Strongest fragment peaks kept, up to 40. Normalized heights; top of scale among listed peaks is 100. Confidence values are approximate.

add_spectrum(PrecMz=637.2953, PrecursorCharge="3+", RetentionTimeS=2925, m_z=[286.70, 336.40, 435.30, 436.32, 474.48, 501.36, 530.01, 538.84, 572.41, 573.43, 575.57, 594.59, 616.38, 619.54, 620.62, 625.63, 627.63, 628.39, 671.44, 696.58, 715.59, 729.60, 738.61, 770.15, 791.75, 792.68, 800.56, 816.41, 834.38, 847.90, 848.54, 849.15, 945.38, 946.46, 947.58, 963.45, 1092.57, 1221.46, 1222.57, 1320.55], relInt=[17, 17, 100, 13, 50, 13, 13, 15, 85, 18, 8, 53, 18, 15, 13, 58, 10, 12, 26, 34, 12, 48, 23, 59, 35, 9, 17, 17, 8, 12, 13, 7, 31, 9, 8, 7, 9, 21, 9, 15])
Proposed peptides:
1. EGGKFDAEEFEVHPYR	99%
PTMs: none; Molecular formula: C86H120N22O28; Calculated mass: 1908.8642 Da; Mass error: -0.1 ppm; Bond coverage: 9 of 15; Source protein: Saccharopine dehydrogenase (NAD(+), L-glutamate-forming) (A0A8W8LL21); Protein positions: 321-336; Taxon: Magallana gigas; Observed mass: 1908.864 Da; Residues the ladder does not order: E1-G2, G3-K4, D6-E8, P14-R16
Matched peaks: 435.30 (y3), 572.41 (y4), 286.70 (y4^2+), 671.44 (y5), 336.40 (y5^2+), 800.56 (y6), 474.48 (y7^2+), 538.84 (y8^2+), 696.58 (y11^2+), 770.15 (y12^2+), 575.57 (y14^3+), 834.38 (b8), 963.45 (b9), 738.61 (b13^2+), 530.01 (y8-18^2+), 501.36 (b5-18), 616.38 (b6-18), 816.41 (b8-18), 1092.57 (b10-18), 729.60 (b13-18^2+), 594.59 (y15^3+ or y9-18^2+), 436.32 (y3 M+1), 573.43 (y4 M+1)

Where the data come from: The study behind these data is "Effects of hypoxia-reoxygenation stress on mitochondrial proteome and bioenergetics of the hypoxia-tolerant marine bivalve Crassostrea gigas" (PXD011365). The sample derives from Magallana gigas. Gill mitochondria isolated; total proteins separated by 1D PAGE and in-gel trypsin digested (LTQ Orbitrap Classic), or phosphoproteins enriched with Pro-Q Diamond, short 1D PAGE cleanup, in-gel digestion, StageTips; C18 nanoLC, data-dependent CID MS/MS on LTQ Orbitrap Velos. Sample details: material: gill mitochondria. Digestion enzyme: trypsin. Fragmentation type: CID. Low-resolution MS/MS; allow 0.5 m/z on fragment masses.